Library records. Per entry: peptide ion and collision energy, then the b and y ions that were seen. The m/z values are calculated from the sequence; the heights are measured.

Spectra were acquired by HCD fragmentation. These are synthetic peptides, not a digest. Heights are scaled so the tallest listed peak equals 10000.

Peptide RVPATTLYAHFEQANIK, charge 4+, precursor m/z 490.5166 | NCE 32
1220.606, 400 [y10+]
1057.542, 800 [y9+]
986.505, 1700 [y8+]
849.446, 4399 [y7+]
768.396, 500 [y13++]
739.446, 400 [b7+]
717.872, 2000 [y12++]
702.378, 3101 [y6+]
667.349, 4199 [y11++]
626.362, 3601 [b6+]
610.807, 9302 [y10++]
573.336, 1801 [y5+]
529.275, 4099 [y9++]
525.314, 2800 [b5+]
493.756, 8999 [y8++]
445.277, 1500 [y4+]
424.267, 9800 [b4+]
407.540, 200 [y10+++]
374.240, 900 [y3+]
353.230, 200 [b3+]
313.685, 100 [b6++]
287.171, 200 [y5++]
263.161, 400 [b5++]
260.197, 2200 [y2+]
256.177, 10000 [b2+]
177.118, 900 [b3++]
147.113, 5000 [y1+]

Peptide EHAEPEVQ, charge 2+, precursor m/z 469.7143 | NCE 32
792.352, 1400 [b7+]
693.284, 5698 [b6+]
467.188, 7700 [b4+]
338.146, 3401 [b3+]
267.109, 3701 [b2+]
246.145, 2700 [y2+]
147.076, 10000 [y1+]

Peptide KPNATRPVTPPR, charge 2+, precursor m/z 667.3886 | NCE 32
1159.658, 2400 [b11+]
965.553, 3899 [b9+]
668.384, 4800 [b6+]
666.393, 10000 [y6+]
603.341, 6001 [y11++]
580.333, 1600 [b11++]
554.815, 2300 [y10++]
512.283, 1300 [b5+]
369.224, 6299 [y3+]
226.155, 1899 [b2+]
175.119, 3999 [y1+]

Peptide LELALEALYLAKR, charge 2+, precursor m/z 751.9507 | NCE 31
1389.810, 200 [y12+]
1260.767, 2000 [y11+]
1147.683, 3701 [y10+]
1076.646, 5000 [y9+]
1016.566, 100 [b9+]
963.562, 6899 [y8+]
853.503, 300 [b8+]
834.520, 5498 [y7+]
763.482, 3101 [y6+]
740.419, 900 [b7+]
695.409, 1300 [y12++]
669.382, 600 [b6+]
650.398, 3501 [y5+]
630.887, 3999 [y11++]
574.345, 1899 [y10++]
540.339, 800 [b5+]
538.827, 1100 [y9++]
487.335, 1500 [y4+]
482.285, 400 [y8++]
427.255, 4600 [b4+]
417.763, 100 [y7++]
374.251, 1400 [y3+]
356.218, 5200 [b3+]
303.214, 700 [y2+]
243.134, 10000 [b2+]
175.119, 2400 [y1+]

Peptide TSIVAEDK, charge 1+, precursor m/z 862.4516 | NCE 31
561.288, 5498 [y5+]
472.277, 1899 [b5+]
462.219, 10000 [y4+]
401.239, 3601 [b4+]
391.182, 3301 [y3+]
302.171, 5098 [b3+]
262.140, 2600 [y2+]
189.087, 1500 [b2+]

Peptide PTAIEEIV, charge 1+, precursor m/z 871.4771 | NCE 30
754.398, 2800 [b7+]
641.314, 10000 [b6+]
512.271, 4800 [b5+]
383.229, 6099 [b4+]
270.145, 8599 [b3+]
231.170, 1000 [y2+]
199.108, 1200 [b2+]

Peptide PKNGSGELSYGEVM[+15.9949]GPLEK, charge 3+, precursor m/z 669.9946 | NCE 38
1225.577, 900 [y11+]
1219.559, 700 [b12+]
1138.545, 1100 [y10+]
1090.516, 300 [b11+]
1033.495, 400 [b10+]
975.482, 5098 [y9+]
918.460, 1100 [y8+]
870.432, 3000 [b9+]
789.417, 3999 [y7+]
783.400, 1899 [b8+]
690.349, 5801 [y6+]
670.315, 5200 [b7+]
610.283, 300 [b12++]
543.314, 10000 [y5+]
541.273, 700 [b6+]
486.292, 4700 [y4+]
484.251, 1000 [b5+]
435.719, 300 [b9++]
395.212, 700 [y7++]
392.203, 900 [b8++]
389.239, 700 [y3+]
335.661, 1000 [b7++]
276.155, 3000 [y2+]
226.155, 3301 [b2+]
147.113, 1899 [y1+]

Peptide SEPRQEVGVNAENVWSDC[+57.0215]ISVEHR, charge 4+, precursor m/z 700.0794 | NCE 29
1288.574, 7100 [y10+]
1167.575, 1000 [b11+]
1102.495, 6699 [y9+]
1096.538, 1400 [b10+]
1015.463, 3301 [y8+]
982.495, 4600 [b9+]
908.408, 3301 [y15++]
900.436, 4399 [y7+]
883.427, 10000 [b8+]
826.405, 4099 [b7+]
815.868, 3000 [y13++]
755.368, 1801 [b14++]
751.346, 1899 [y12++]
740.405, 2100 [y6+]
727.337, 3999 [b6+]
694.325, 4399 [y11++]
644.791, 5601 [y10++]
627.321, 9800 [y5+]
598.294, 1200 [b5+]
584.291, 1899 [b11++]
551.751, 2000 [y9++]
548.773, 1100 [b10++]
540.289, 2100 [y4+]
508.235, 1600 [y8++]
491.751, 1100 [b9++]
442.217, 1899 [b8++]
441.220, 3201 [y3+]
364.172, 700 [b6++]
312.178, 3401 [y2+]
217.082, 5000 [b2+]
175.119, 3201 [y1+]

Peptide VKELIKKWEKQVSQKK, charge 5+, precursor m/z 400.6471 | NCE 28
845.520, 555 [y7+]
717.425, 1250 [y6+]
708.920, 972 [y11++]
644.872, 3333 [y10++]
641.898, 1111 [b10++]
591.352, 6250 [y14+++]
589.367, 4443 [y5+]
580.825, 5972 [y9++]
548.338, 3193 [y13+++]
510.644, 2917 [y12+++]
490.298, 10000 [y4+]
487.785, 1805 [y8++]
472.949, 7915 [y11+++]
470.954, 2361 [b11+++]
470.297, 2361 [b4+]
430.251, 4028 [y10+++]
428.268, 2222 [b10+++]
423.264, 2778 [y7++]
403.266, 2639 [y3+]
387.552, 695 [y9+++]
359.216, 1528 [y6++]
357.213, 3193 [b3+]
295.187, 1250 [y5++]
282.512, 278 [y7+++]
275.208, 3611 [y2+]
245.653, 1250 [y4++]
228.171, 1945 [b2+]
197.127, 1528 [y5+++]
147.113, 8887 [y1+]